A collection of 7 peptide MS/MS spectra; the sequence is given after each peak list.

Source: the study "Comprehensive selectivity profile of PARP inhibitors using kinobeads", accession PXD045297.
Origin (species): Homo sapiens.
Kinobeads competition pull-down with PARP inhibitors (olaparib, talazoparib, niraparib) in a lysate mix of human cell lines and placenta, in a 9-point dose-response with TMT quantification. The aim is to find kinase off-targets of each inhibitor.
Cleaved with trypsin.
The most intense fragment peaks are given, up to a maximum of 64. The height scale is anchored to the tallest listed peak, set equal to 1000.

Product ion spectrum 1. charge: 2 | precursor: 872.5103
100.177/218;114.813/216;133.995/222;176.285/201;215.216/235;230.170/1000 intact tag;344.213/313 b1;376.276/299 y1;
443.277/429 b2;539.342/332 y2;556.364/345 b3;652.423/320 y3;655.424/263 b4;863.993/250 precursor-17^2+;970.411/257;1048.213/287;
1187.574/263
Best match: [TMT6plex]-NVLVGEHNIYK[TMT6plex]
Certainty: 0.99
Competing matches: none close
Modifications: a TMT 6/10/11-plex tag on the N-terminus and a TMT 6/10/11-plex tag on K11 | Precursor error: -1.4 ppm | Share of listed intensity explained: 65% | Stretches of unproven order: G5-N8

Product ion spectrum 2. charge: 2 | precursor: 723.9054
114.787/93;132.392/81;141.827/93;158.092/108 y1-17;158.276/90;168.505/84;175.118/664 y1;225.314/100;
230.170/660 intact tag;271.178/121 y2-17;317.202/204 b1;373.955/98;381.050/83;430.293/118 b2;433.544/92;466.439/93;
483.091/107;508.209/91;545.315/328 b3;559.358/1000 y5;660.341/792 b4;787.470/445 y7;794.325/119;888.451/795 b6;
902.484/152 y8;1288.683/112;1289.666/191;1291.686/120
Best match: [TMT6plex]-SLDDIDLSALR
Certainty: 0.99
Competing matches: none close
Modifications: a TMT 6/10/11-plex tag on the N-terminus | Precursor error: +2.3 ppm | Share of listed intensity explained: 77% | Stretches of unproven order: I5-D6, L7-L10

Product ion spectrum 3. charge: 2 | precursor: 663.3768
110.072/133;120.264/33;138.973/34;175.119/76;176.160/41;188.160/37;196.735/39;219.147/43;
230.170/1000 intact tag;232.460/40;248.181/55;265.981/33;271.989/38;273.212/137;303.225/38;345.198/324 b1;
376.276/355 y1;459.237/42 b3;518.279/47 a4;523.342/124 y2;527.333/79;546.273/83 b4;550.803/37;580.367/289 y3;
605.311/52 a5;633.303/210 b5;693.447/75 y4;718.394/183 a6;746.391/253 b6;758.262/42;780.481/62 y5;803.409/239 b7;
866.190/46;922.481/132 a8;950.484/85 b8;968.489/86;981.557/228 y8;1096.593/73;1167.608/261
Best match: [TMT6plex]-DGGSSLGFK[TMT6plex]
Certainty: 0.99
Competing matches: none close
Modifications: a TMT 6/10/11-plex tag on the N-terminus and a TMT 6/10/11-plex tag on K9 | Precursor error: -0.2 ppm | Share of listed intensity explained: 73% | Stretches of unproven order: none

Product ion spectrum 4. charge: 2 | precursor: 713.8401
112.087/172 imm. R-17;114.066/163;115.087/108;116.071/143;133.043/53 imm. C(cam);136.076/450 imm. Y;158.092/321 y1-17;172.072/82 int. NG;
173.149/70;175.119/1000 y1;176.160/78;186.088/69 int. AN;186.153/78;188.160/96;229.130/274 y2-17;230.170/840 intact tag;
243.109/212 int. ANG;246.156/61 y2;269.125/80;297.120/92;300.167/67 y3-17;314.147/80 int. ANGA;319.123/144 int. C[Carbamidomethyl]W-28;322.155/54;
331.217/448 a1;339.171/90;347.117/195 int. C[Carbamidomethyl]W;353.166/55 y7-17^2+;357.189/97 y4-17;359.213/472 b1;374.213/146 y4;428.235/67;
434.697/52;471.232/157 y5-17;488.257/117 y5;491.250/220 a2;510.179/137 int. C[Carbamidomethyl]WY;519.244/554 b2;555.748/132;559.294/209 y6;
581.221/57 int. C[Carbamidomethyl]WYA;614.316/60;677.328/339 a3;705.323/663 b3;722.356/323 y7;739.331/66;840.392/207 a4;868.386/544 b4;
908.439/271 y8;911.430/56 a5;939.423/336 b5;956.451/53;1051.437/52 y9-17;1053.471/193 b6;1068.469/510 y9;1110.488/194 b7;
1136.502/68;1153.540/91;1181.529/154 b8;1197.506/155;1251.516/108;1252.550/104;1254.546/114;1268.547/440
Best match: [TMT6plex]-EC[Carbamidomethyl]WYANGAAR
Certainty: 0.99
Competing matches: none close
Modifications: a TMT 6/10/11-plex tag on the N-terminus and carbamidomethylation on C2 | Precursor error: -0.4 ppm | Share of listed intensity explained: 80% | Stretches of unproven order: none

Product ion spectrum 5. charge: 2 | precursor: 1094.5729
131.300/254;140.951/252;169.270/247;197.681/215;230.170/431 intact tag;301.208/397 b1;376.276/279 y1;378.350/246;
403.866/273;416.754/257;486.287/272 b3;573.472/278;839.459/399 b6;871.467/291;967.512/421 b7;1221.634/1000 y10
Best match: [TMT6plex]-AQGPQQQPGSEGPSYAK[TMT6plex]
Certainty: 0.90
Competing matches: none close
Modifications: a TMT 6/10/11-plex tag on the N-terminus and a TMT 6/10/11-plex tag on K17 | Precursor error: -0.6 ppm | Share of listed intensity explained: 58% | Stretches of unproven order: Q2-G3, P4-Q6, P8-A16

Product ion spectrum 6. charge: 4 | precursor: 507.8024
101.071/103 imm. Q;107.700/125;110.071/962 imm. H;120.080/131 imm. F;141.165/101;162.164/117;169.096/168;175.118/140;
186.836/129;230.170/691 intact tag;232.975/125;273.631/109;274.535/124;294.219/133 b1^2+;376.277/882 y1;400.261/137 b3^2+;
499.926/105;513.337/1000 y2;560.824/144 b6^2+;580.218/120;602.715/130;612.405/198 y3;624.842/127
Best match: [TMT6plex]-K[TMT6plex]PDFSSQPAVHK[TMT6plex]
Certainty: 0.99
Competing matches: none close
Modifications: a TMT 6/10/11-plex tag on the N-terminus, a TMT 6/10/11-plex tag on K1 and a TMT 6/10/11-plex tag on K12 | Precursor error: +1.6 ppm | Share of listed intensity explained: 73% | Stretches of unproven order: P2-D3, F4-S6, Q7-A9

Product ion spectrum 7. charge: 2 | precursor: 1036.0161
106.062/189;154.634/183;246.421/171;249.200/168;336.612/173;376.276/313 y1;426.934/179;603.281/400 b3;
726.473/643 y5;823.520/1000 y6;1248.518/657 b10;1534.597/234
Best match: [TMT6plex]-EEDGEDGSAEPPGPVK[TMT6plex]
Certainty: 0.90
Competing matches: none close
Modifications: a TMT 6/10/11-plex tag on the N-terminus and a TMT 6/10/11-plex tag on K16 | Precursor error: +0.8 ppm | Share of listed intensity explained: 70% | Stretches of unproven order: E1-D3, G4-E10, P12-V15